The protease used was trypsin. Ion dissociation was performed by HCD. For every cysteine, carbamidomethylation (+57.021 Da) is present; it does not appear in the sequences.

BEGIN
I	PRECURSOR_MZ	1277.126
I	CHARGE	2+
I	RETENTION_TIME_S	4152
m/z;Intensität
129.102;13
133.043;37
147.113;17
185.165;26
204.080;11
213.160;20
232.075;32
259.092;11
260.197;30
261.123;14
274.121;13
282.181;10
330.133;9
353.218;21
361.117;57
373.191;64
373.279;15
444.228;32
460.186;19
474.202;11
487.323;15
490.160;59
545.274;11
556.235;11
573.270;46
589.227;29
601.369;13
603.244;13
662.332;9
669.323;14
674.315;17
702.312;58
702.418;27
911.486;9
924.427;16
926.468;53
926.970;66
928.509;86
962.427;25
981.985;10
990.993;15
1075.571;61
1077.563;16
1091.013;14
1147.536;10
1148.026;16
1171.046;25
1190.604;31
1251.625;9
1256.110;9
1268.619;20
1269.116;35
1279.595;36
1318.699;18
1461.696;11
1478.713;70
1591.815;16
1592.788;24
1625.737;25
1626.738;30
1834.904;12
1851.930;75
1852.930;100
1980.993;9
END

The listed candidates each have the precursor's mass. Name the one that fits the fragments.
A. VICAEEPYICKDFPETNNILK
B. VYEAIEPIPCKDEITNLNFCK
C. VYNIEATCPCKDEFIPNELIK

A, that is, VICAEEPYICKDFPETNNILK.

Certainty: high
Matched peaks: 147.113 = y1, 260.197 = y2, 373.279 = y3, 487.323 = y4, 601.369 = y5, 702.418 = y6, 928.509 = y8, 1075.571 = y9, 1190.604 = y10, 1318.699 = y11, 1591.815 = y13, 1851.930 = y15, 926.468 = y15^2, 990.993 = y16^2, 1171.046 = y19^2, 213.160 = b2, 373.191 = b3, 444.228 = b4, 573.270 = b5, 702.312 = b6, 962.427 = b8, 1625.737 = b13, 1147.536 = b19^2, 129.102 = y1-H2O, 911.486 = y8-NH3, 1461.696 = y12-NH3, 1834.904 = y15-NH3, 981.985 = y16-H2O^2, 185.165 = a2, 545.274 = a5, 674.315 = a6, 1268.619 = p-NH3^2, 204.080 = internal-CA-CO, 232.075 = internal-CA, 259.092 = internal-EE, 261.123 = internal-PY, 274.121 = internal-IC, 361.117 = internal-CAE, 474.202 = internal-ICAE, 490.160 = internal-CAEE, 556.235 = internal-PETNN, 662.332 = internal-PYICK, 669.323 = internal-PETNNI, 133.043 = imm. C(cam), 926.970 = y15^2 iso1, 1269.116 = p-NH3^2 iso1, 1626.738 = b13 iso1, 1852.930 = y15 iso1